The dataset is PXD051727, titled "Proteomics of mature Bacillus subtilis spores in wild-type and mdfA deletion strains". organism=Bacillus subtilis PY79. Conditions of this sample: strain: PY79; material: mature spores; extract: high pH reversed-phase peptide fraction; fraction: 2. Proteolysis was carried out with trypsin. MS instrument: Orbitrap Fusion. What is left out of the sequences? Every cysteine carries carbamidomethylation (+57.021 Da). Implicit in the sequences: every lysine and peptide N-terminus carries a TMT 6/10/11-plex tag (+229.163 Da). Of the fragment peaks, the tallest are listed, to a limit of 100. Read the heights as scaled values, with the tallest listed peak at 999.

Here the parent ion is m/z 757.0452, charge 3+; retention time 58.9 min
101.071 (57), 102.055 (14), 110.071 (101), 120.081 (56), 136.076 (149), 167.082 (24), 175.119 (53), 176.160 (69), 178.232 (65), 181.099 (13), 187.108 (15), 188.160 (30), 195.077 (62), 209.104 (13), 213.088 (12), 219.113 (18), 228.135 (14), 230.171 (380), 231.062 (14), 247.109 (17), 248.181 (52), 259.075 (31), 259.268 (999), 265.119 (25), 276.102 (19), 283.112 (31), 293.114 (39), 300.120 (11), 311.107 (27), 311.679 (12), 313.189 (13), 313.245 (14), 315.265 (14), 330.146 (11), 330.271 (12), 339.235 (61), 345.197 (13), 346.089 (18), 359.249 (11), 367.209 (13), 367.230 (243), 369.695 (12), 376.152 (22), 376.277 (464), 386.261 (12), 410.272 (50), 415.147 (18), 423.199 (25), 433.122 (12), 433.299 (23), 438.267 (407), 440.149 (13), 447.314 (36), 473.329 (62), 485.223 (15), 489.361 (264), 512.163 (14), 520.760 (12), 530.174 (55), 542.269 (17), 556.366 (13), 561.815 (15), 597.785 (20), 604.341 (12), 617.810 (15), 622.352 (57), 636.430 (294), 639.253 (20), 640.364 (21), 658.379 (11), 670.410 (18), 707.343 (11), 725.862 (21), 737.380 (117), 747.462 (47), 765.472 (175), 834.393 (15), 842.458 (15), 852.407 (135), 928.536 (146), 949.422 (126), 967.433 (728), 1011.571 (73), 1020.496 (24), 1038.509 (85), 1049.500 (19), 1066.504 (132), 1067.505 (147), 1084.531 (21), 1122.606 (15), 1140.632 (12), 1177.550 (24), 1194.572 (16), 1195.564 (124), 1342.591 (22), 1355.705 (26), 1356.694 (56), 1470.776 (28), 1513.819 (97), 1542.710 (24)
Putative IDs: {"HAPSN(deam)DDVQM(ox)YEFLK": "99%"}
PTMs: deamidation on N5 and oxidation on M10
Chemical formula: C95[13C]8H155N21[15N]2O32S
Precursor mass error: -0.0 ppm
Intensity explained: 66%
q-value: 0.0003
Protein match: Probable GTP-binding protein EngB (engB, P38424)
Protein's organism: Bacillus subtilis
Residues whose order the peaks leave open: P3-S4
Ion assignments:
* 101.071 = imm. Q
* 102.055 = imm. E
* 110.071 = imm. H
* 120.081 = imm. F
* 136.076 = imm. Y
* 228.135 = internal VQ
* 230.171 = whole tag
* 231.062 = internal N(deam)D
* 265.119 = internal YE-CO
* 276.102 = internal QM(ox)
* 283.112 = internal M(ox)Y-CO
* 293.114 = internal YE
* 300.120 = internal PSN(deam)
* 311.107 = internal M(ox)Y
* 311.679 = b4++
* 339.235 = a1
* 346.089 = internal N(deam)DD
* 359.249 = y1-NH3
* 367.230 = b1
* 376.277 = y1
* 410.272 = a2
* 415.147 = internal PSN(deam)D
* 433.122 = internal SN(deam)DD
* 438.267 = b2
* 440.149 = internal M(ox)YE
* 489.361 = y2
* 530.174 = internal PSN(deam)DD
* 597.785 = b9++
* 604.341 = b4-H2O
* 622.352 = b4
* 636.430 = y3
* 737.380 = b5
* 747.462 = y4-H2O
* 765.472 = y4
* 834.393 = b6-H2O
* 852.407 = b6
* 928.536 = y5
* 949.422 = b7-H2O
* 967.433 = b7
* 1011.571 = y6-CH4SO
* 1038.509 = a8
* 1066.504 = b8
* 1067.505 = b8 isotope
* 1194.572 = b9